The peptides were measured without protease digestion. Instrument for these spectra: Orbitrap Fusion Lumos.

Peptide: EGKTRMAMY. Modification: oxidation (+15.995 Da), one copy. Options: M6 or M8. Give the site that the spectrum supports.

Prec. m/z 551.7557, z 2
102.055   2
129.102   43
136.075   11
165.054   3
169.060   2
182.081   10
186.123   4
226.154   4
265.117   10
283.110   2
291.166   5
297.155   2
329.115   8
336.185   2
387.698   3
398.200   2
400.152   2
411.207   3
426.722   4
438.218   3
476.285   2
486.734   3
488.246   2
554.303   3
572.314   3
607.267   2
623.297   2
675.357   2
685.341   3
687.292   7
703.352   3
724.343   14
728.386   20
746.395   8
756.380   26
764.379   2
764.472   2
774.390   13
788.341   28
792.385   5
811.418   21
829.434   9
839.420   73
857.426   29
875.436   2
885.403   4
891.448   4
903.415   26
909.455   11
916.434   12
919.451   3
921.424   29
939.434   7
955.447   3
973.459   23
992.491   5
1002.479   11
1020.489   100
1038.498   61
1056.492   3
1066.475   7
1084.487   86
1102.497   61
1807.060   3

Localization to M8 is in line with y2 at 329.115, b6 at 703.352 and b7 at 774.390; localization to M6 is not. M8 is the site: EGKTRMAM(+15.99)Y.

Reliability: near certain, 99%
Identified fragments: a1 (102.055); Y immonium (136.075); b2-H2O (169.060); y1 (182.081); y2-CH4SO (265.117); b3-H2O (297.155); y2 (329.115); b7²⁺ (387.698); b4-H2O (398.200); y3 (400.152); b5-H2O (554.303); b5 (572.314); y5-CH4SO (623.297); a6 (675.357); b6-H2O (685.341); y5 (687.292); b6 (703.352); y6-CH4SO (724.343); a7 (746.395); b7-H2O (756.380); b7 (774.390); y6 (788.341); b8-CH4SO (857.426); b8-H2O (903.415); y8-CH4SO (909.455); y7 (916.434); b8 (921.424); y8-H2O (955.447); y8 (973.459); parent (1102.497)